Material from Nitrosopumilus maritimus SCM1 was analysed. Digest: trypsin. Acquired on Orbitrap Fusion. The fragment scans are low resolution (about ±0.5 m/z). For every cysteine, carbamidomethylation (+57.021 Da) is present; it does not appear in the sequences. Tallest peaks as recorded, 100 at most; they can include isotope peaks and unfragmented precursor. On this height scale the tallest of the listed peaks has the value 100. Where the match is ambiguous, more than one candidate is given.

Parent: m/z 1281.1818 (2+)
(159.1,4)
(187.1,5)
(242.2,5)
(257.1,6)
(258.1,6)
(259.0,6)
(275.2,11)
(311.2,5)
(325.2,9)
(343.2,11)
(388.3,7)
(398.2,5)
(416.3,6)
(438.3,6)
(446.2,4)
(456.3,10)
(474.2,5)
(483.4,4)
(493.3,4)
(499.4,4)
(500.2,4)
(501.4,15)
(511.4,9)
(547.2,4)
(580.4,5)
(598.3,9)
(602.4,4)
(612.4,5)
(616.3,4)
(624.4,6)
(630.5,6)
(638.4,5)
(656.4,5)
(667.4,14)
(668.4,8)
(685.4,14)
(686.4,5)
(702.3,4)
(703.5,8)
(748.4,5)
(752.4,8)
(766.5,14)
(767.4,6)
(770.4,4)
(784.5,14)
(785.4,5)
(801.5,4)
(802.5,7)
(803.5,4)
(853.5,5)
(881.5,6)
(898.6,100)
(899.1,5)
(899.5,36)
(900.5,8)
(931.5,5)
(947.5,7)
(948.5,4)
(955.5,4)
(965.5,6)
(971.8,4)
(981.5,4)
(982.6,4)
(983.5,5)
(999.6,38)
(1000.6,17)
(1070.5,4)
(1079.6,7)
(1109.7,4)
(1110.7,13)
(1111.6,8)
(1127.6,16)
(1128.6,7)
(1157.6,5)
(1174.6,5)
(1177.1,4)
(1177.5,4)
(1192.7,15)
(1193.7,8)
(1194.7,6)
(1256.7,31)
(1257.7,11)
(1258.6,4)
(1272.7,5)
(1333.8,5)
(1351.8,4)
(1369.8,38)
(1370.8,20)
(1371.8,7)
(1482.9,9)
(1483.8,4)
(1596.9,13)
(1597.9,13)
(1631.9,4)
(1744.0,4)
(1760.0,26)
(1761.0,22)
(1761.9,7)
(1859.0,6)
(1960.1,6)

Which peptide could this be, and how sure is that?
SVSSIQTVYNILEQTPGNELIQK
Match confidence: secure, 99%

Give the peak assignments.
159.1 -> a2; 187.1 -> b2; 275.2 -> y2; 343.2 -> b4-H2O; 388.3 -> y3; 446.2 -> a5; 456.3 -> b5-H2O; 474.2 -> b5; 483.4 -> y4-H2O; 501.4 -> y4; 602.4 -> b6; 612.4 -> y5-H2O; 630.5 -> y5; 685.4 -> b7-H2O; 703.5 -> b7; 784.5 -> b8-H2O or y7-NH3; 801.5 -> y7; 802.5 -> b8; 803.5 -> b8 13C; 881.5 -> y8-NH3; 898.6 -> y8; 947.5 -> b9-H2O; 965.5 -> b9; 981.5 -> y9-H2O; 982.6 -> y9-NH3; 999.6 -> y9; 1000.6 -> y9 13C; 1079.6 -> b10; 1109.7 -> y10-H2O; 1110.7 -> y10-NH3; 1111.6 -> y10-NH3 13C; 1127.6 -> y10; 1128.6 -> y10 13C; 1174.6 -> b11-H2O; 1192.7 -> b11; 1193.7 -> b11 13C; 1256.7 -> y11; 1257.7 -> y11 13C; 1351.8 -> y12-H2O; 1369.8 -> y12; 1370.8 -> y12 13C; 1482.9 -> y13; 1483.8 -> y13 13C; 1596.9 -> y14; 1597.9 -> y14 13C; 1744.0 -> b16-NH3; 1760.0 -> y15; 1761.0 -> b16; 1761.9 -> b16 13C; 1859.0 -> y16; 1960.1 -> y17

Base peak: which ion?
m/z 898.6: y8, the last 8 residues (PGNELIQK), charge 1+.